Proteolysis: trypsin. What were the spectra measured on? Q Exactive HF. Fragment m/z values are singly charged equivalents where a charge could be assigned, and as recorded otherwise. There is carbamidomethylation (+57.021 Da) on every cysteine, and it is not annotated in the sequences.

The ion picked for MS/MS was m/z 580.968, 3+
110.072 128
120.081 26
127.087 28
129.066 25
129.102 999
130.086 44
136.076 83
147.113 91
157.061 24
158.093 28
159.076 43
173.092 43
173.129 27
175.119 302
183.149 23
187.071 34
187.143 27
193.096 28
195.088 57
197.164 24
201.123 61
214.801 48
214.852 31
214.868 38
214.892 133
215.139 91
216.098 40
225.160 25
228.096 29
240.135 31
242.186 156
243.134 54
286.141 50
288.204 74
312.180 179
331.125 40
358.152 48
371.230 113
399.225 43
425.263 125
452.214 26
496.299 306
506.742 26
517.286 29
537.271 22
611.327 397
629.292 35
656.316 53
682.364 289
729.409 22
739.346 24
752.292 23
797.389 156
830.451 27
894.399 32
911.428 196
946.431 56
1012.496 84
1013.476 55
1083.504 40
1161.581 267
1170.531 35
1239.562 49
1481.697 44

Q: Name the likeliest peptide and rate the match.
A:
  LKELSSATNDADALHR 99%

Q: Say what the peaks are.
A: Imm-H = 110.07, y1-NH3 = 158.09, internal SA = 159.08, internal AT = 173.09, internal LS-CO = 173.13, y1 = 175.12, internal DA = 187.07, internal LS = 201.12, internal EL-CO = 215.14, internal TN = 216.10, b2-NH3 = 225.16, b2 = 242.19, internal EL = 243.13, y2 = 312.18, internal TND = 331.13, b3 = 371.23, y3 = 425.26, y4 = 496.30, y9 2+ = 506.74, y5 = 611.33, y12 2+ = 629.29, y6 = 682.36, b7 = 729.41, y7 = 797.39, b8 = 830.45, y8-NH3 = 894.40, y8 = 911.43, y9 = 1012.50, y10 = 1083.50, y11 = 1170.53, y12-H2O = 1239.56, y14-H2O = 1481.70

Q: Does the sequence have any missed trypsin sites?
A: missed=1; after K2.

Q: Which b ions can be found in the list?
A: b2, b3, b7 and b8.

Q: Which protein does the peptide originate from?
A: isoleucine--tRNA ligase (LOC100843664, A0A0Q3FRE1), residues 958 to 973.

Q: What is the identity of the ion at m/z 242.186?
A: Peak m/z 242.186 -> b2: the first 2 residues (LK), charge 1+.